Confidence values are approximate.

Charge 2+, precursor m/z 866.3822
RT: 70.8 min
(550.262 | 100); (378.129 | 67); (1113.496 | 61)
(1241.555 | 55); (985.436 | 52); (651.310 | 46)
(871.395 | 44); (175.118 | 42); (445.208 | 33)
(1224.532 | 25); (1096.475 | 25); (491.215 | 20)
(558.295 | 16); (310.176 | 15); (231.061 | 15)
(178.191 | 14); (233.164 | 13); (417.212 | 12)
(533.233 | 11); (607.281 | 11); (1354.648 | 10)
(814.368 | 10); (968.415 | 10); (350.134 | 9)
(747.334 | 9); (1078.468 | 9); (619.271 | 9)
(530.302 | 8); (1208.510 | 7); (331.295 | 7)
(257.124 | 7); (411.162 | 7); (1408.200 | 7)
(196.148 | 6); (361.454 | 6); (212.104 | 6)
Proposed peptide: DDFLQQNGYTPYDR (prob. 0.99)
Molecular formula: C76H106N20O27
Theoretical neutral mass: 1730.7536 Da
Share of listed intensity explained: 78%
Bond coverage: 10 of 13
Source protein: V-type proton ATPase catalytic subunit A (ATP6V1A, P38606)
Organism: Homo sapiens
Neutral mass: 1730.750 Da
Peak labels:
- y1, 175.118
- y4, 550.262
- y5, 651.310
- y6, 814.368
- y7, 871.395
- y8, 985.436
- y9, 1113.496
- y10, 1241.555
- y11, 1354.648
- b2, 231.061
- b3, 378.129
- b4, 491.215
- b5, 619.271
- b6, 747.334
- y4-17, 533.233
- y8-17, 968.415
- y9-17, 1096.475
- y10-17, 1224.532
- a3, 350.134
- int. QQ, 257.124

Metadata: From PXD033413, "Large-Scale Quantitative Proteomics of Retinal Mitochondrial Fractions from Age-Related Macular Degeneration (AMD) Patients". In terms of species, the sample is from Homo sapiens. Recorded for this sample: material: retinal pigment epithelium, organelle-enriched fraction; clinical group: no AMD (Minnesota Grading System stage 1). The sample was digested using trypsin. The spectra were recorded on Orbitrap Fusion Lumos.